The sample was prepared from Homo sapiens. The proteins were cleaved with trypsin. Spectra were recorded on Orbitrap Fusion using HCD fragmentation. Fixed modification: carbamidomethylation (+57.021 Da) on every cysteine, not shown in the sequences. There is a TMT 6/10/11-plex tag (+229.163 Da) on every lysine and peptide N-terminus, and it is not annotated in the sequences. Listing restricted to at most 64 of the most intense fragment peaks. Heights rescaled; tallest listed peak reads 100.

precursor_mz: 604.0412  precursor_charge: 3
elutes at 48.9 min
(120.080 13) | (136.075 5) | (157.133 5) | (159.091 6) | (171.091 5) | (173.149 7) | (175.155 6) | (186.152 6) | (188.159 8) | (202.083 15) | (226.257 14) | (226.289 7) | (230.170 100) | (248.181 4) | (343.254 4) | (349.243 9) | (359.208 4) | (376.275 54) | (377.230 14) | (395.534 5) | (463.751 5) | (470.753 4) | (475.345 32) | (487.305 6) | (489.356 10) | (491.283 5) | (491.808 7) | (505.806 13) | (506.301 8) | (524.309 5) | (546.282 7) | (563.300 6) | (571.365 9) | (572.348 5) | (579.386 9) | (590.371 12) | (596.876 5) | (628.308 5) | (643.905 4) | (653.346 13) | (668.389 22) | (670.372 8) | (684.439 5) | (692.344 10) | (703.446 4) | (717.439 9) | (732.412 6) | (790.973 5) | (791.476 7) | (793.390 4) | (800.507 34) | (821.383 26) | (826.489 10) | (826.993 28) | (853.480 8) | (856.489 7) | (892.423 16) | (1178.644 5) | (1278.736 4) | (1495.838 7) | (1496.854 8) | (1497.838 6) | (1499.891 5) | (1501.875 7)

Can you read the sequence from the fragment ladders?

Precursor (3+) at m/z 604.0412: neutral mass 1809.102 Da.

y ions: C-terminus first, starting mass water plus a proton (19.018):
y1 376.275: +357.257 = K(+229.16)
y2 475.345: +99.070 = V
y3 590.371: +115.026 = D
y4 703.446: +113.075 = L/I
y5 800.507: +97.061 = P
From the final y ion to the full peptide (MH+): 1009.60 = a gap that this step does not resolve

b series | from N-terminus | start H+ (1.007):
b2 524.309: +523.302 = possibly F + F, after taking off the terminal +229.16
b3 653.346: +129.037 = E

b 653.346 plus y 800.507 differs from the neutral mass plus two protons by 357.26 = K(+229.16)

These steps get as far as [523.302 Da]EKPLDVK, leaving the gaps open. Read L as L or I.

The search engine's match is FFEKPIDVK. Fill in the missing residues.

[TMT6plex]-FF weighs 523.300, for the gap of 523.302.
Its calculated mass is 1809.101 Da, and the precursor gives 1809.102.

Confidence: 0.99
Explained peaks:
mz,ion
376.275,y1
475.345,y2
590.371,y3
703.446,y4
800.507,y5
579.386,y6++
643.905,y7++
717.439,y8++
524.309,b2
653.346,b3
505.806,b4++
668.389,b7++
506.301,b2-H2O
349.243,a1
120.080,F immonium
230.170,cleaved tag